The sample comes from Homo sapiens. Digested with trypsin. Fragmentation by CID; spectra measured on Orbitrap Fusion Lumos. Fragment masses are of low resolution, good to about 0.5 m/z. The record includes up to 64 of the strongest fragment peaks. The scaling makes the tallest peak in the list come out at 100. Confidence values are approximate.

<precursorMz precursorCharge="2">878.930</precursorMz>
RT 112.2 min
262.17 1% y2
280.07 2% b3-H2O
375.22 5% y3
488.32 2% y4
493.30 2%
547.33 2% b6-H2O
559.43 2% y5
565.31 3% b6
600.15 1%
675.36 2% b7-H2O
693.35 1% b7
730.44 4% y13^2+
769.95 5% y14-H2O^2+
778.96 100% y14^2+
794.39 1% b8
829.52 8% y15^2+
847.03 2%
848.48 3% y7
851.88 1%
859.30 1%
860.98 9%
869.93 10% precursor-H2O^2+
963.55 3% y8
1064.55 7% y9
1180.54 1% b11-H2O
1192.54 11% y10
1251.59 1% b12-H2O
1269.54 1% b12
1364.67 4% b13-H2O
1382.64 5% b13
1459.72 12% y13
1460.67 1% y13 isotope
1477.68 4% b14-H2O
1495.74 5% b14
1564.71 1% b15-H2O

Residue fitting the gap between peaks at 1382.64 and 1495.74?
The observed gap, 113.10, agrees with the residue mass of leucine or isoleucine (L/I), 113.08.

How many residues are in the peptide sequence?
It has 16 residues.

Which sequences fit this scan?
(+42.01)-GTPPGLQTDC(+57.02)EALLSR
Match confidence: 0.99
Other candidates: none close

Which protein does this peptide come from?
snRNA-activating protein complex subunit 1 (SNAPC1, Q16533), residues 2 to 17.

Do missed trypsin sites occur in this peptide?
None present.

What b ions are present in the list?
b6, b7, b8, b12, b13 and b14.